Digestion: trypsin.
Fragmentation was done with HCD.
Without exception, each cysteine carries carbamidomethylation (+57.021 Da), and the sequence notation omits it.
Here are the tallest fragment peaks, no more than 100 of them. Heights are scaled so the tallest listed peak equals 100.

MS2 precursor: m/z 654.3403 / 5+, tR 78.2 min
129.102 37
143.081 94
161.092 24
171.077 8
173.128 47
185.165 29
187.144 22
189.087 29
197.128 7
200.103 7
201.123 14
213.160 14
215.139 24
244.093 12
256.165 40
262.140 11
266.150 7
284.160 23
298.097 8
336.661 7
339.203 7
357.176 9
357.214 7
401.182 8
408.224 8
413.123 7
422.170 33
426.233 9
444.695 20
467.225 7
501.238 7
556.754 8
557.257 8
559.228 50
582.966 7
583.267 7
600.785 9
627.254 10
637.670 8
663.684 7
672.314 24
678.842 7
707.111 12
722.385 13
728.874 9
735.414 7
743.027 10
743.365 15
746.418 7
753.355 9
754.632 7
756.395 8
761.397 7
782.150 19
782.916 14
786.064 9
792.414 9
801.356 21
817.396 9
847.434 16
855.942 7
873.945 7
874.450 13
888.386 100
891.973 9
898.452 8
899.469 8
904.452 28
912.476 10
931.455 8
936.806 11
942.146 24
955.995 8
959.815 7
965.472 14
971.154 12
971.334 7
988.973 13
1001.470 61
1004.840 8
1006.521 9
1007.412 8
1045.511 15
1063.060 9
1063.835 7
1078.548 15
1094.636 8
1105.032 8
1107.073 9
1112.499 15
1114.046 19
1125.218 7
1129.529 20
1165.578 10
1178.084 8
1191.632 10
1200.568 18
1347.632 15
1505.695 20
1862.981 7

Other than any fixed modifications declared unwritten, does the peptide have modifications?
Yes, the peptide carries carbamylation on the N-terminus.

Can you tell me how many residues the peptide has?
A total of 29 residues.

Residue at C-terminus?
Lysine [K].

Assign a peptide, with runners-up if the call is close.
1. (carb)-VLTSLGDAIKHLDDLKGTFAQLSELHCDK [99%]

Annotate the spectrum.
ion	m/z
y2 +DK	262.14
y3 +C	422.17
y4 +H	559.23
y5 +L	672.31
y5^2	336.66
y6 +E	801.36
y6^2	401.18
y7 +S	888.39
y7^2	444.70
y8 +L	1001.47
y8^2	501.24
y9 +Q	1129.53
y10 +A	1200.57
y10^2	600.79
y11 +F	1347.63
y13 +GT	1505.70
y13^2	753.36
y14^2 +K	817.40
y15^2 +L	873.95
y15^3	582.97
y16^2 +D	931.46
y17^2 +D	988.97
y18^2 +L	1045.51
y19^2 +H	1114.05
y19^3	743.03
y20^2 +K	1178.08
y24^3	904.45
y25^3 +L	942.15
y26^3 +S	971.15
y27^3 +T	1004.84
b1 +(carb)-V	143.08
b2 +L	256.17
b3 +T	357.21
b14^2	761.40
y1-H2O	129.10
y9-NH3	1112.50
y9-NH3^2	556.75
y19-H2O^2	1105.03
b3-H2O	339.20
b4-H2O	426.23
internal TS-CO	161.09
internal TS-H2O	171.08
internal SL-CO	173.13
internal LT-CO	187.14
internal TS	189.09
internal LT-H2O	197.13
internal AQ	200.10
internal SL	201.12
internal LT	215.14
internal GDA	244.09
internal HC	298.10
internal LGDA	357.18
internal HCD	413.12
internal SELH	467.23
y9-NH3^2+i	557.26
y19^3+i	743.37
y15^2+i	874.45

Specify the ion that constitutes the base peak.
m/z 888.386 represents y7, namely the last 7 residues (SELHCDK), charge 1+.

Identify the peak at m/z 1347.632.
At m/z 1347.632 the ion is y11, which denotes the last 11 residues (FAQLSELHCDK), charge 1+.